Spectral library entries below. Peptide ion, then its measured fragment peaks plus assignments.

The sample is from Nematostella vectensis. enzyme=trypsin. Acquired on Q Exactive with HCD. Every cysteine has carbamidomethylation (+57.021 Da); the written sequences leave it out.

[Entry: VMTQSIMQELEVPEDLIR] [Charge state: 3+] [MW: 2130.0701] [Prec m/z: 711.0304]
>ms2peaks
155.118 / 0.085; 159.091 / 0.040; 169.133 / 0.014 <internal VP-CO>; 175.119 / 0.077 <y1>
183.113 / 0.025 <internal SI-H2O>; 197.128 / 0.034 <internal VP>; 199.108 / 0.032 <internal PE-CO>; 201.123 / 0.057 <internal SI>
203.121 / 0.080 <a2>; 215.139 / 0.046 <internal EL-CO>; 227.102 / 0.034 <internal PE>; 228.134 / 0.029
230.113 / 0.033 <internal TQ>; 231.116 / 0.067 <b2>; 233.165 / 0.037; 235.144 / 0.021
240.096 / 0.018 <internal QE-H2O>; 241.082 / 0.026; 243.133 / 0.086 <internal EL>; 258.108 / 0.056 <internal QE>
260.107 / 0.064 <internal MQ>; 282.180 / 0.027; 288.203 / 0.033 <y2>; 299.135 / 0.026
332.164 / 0.035 <b3>; 342.129 / 0.036 <internal PED>; 354.163 / 0.020; 371.193 / 0.026 <internal QEL>
371.708 / 0.248 <y6++>; 389.148 / 0.063 <internal MQE>; 401.286 / 0.121 <y3>; 412.219 / 0.024
421.242 / 0.035 <y7++>; 427.215 / 0.021; 442.212 / 0.022 <b4-H2O>; 455.211 / 0.044 <internal EVPE>
460.221 / 0.043 <b4>; 500.236 / 0.024 <internal QELE>; 502.232 / 0.026 <internal IMQE>; 516.313 / 0.104 <y4>
524.741 / 0.034; 543.260 / 0.030; 547.252 / 0.022 <b5>; 568.297 / 0.023 <internal PEDLI>
571.253 / 0.022; 589.267 / 0.014; 624.317 / 0.037; 631.279 / 0.036
642.329 / 0.070 <b6-H2O>; 645.359 / 0.083 <y5>; 660.342 / 0.055 <b6>; 725.387 / 0.027 <y6-NH3>
742.409 / 1.000 <y6>; 773.367 / 0.031 <b7-H2O>; 791.378 / 0.032 <b7>; 841.478 / 0.198 <y7>
919.439 / 0.030 <b8>; 952.503 / 0.031 <y8-H2O>; 970.519 / 0.227 <y8>; 1030.473 / 0.049 <b9-H2O>
1031.458 / 0.029 <b9-NH3>; 1048.478 / 0.078 <b9>; 1083.606 / 0.066 <y9>; 1212.648 / 0.030 <y10>
Posterior probability: 0.99

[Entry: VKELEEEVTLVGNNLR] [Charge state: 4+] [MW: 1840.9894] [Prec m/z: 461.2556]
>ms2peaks
129.102 / 0.297; 130.087 / 0.093; 136.076 / 0.151; 142.123 / 0.130
147.113 / 0.167; 152.107 / 0.040; 159.077 / 0.041; 172.072 / 0.055
175.119 / 0.135 <y1>; 183.113 / 0.067; 187.144 / 0.259; 197.129 / 0.026
201.123 / 0.081; 215.139 / 0.183; 217.098 / 0.025; 226.155 / 0.049
228.171 / 0.071 <b2>; 233.165 / 0.054; 235.108 / 0.568; 241.082 / 0.025
244.165 / 0.322; 259.092 / 0.026; 260.197 / 0.027; 263.103 / 0.168
268.165 / 0.027; 270.133 / 0.026; 286.114 / 0.044 <internal GNN>; 288.203 / 0.062 <y2>
312.156 / 0.025; 315.166 / 0.055; 331.234 / 0.051; 343.162 / 0.025
348.193 / 0.025; 375.208 / 0.047; 385.219 / 0.041 <y3-NH3>; 402.246 / 0.110 <y3>
412.255 / 0.052; 446.241 / 0.069; 482.234 / 0.043; 497.310 / 0.061
499.263 / 0.025 <y4-NH3>; 516.289 / 0.152 <y4>; 520.267 / 0.050 <b9-H2O++>; 547.291 / 0.240
554.821 / 0.027; 556.282 / 0.180 <y5-NH3>; 564.311 / 0.026; 573.308 / 1.000 <y5>
583.330 / 0.134; 633.854 / 0.119; 634.356 / 0.164; 642.364 / 0.041
655.350 / 0.068 <y6-NH3>; 660.376 / 0.276; 672.377 / 0.255 <y6>; 710.419 / 0.143
728.376 / 0.046 <b6>; 785.462 / 0.043 <y7>; 823.500 / 0.106; 857.426 / 0.133 <b7>
940.460 / 0.060; 956.492 / 0.062 <b8>; 1039.526 / 0.141 <b9-H2O>; 1057.548 / 0.085 <b9>
Posterior probability: 0.99

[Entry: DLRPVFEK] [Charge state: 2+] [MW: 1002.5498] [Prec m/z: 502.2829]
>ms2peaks
70.066 / 0.287 <imm(P)>; 72.081 / 0.602 <imm(V)>; 74.061 / 0.052; 75.056 / 0.040
84.045 / 0.133 <imm(E-H2O)>; 84.081 / 0.275 <imm(K-NH3)>; 86.097 / 1.000 <imm(L/I)>; 87.056 / 0.061
101.071 / 0.166; 102.055 / 0.154 <imm(E)>; 104.053 / 0.052; 106.050 / 0.046
110.072 / 0.172; 115.051 / 0.062; 117.103 / 0.071; 120.081 / 0.198 <imm(F)>
129.102 / 0.457 <y1-H2O>; 130.086 / 0.209 <y1-NH3>; 133.043 / 0.048; 136.076 / 0.209
143.118 / 0.055; 147.113 / 0.309 <y1>; 157.133 / 0.107; 159.092 / 0.045
159.113 / 0.440; 171.112 / 0.072; 173.129 / 0.153; 175.119 / 0.160
183.112 / 0.062; 185.129 / 0.074; 186.087 / 0.042; 187.108 / 0.221
199.181 / 0.068; 201.124 / 0.245 <a2>; 211.108 / 0.047 <b2-H2O>; 217.082 / 0.075
218.060 / 0.106; 228.134 / 0.074; 229.118 / 0.117 <b2>; 240.134 / 0.062
246.127 / 0.102; 258.145 / 0.101 <y2-H2O>; 276.155 / 0.044 <y2>; 286.176 / 0.040
337.683 / 0.044; 385.220 / 0.047 <b3>; 387.708 / 0.070; 388.212 / 0.107
444.769 / 0.235 <y7++>; 508.740 / 0.062; 532.263 / 0.101; 560.744 / 0.047
581.339 / 0.072 <b5>; 617.290 / 0.099; 647.284 / 0.090; 660.448 / 0.044
673.396 / 0.058; 718.326 / 0.145; 728.409 / 0.100 <b6>; 774.413 / 0.055
775.416 / 0.089; 817.395 / 0.145; 829.451 / 0.041 <a7>; 857.449 / 0.064 <b7>
Posterior probability: 0.99